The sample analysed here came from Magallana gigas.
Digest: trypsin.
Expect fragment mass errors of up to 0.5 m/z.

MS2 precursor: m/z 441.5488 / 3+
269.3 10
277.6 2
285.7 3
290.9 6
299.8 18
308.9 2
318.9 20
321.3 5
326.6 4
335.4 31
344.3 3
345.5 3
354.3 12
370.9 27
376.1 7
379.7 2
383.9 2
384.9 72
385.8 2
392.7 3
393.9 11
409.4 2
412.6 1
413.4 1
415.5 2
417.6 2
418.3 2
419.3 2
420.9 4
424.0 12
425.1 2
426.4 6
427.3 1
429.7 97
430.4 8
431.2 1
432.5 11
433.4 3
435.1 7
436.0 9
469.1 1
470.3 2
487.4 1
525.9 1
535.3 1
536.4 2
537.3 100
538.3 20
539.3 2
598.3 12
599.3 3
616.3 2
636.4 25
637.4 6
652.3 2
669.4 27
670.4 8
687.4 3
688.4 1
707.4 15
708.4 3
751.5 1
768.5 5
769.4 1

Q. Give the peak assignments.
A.
321.3 y3
537.3 y5
269.3 y5^2+
636.4 y6
318.9 y6^2+
707.4 y7
354.3 y7^2+
687.4 b6
344.3 b6^2+
393.9 b7^2+
598.3 b5-18
669.4 b6-18
335.4 b6-18^2+
384.9 b7-18^2+
538.3 y5 M+1
637.4 y6 M+1
670.4 b6-18 M+1
688.4 b6 M+1
708.4 y7 M+1

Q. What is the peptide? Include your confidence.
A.
- EKETQAVTDSSK, 90%

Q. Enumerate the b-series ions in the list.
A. b6 and b7.

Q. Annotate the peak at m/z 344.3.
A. That peak, m/z 344.3, is b6^2+: the first 6 residues (EKETQA), charge 2+.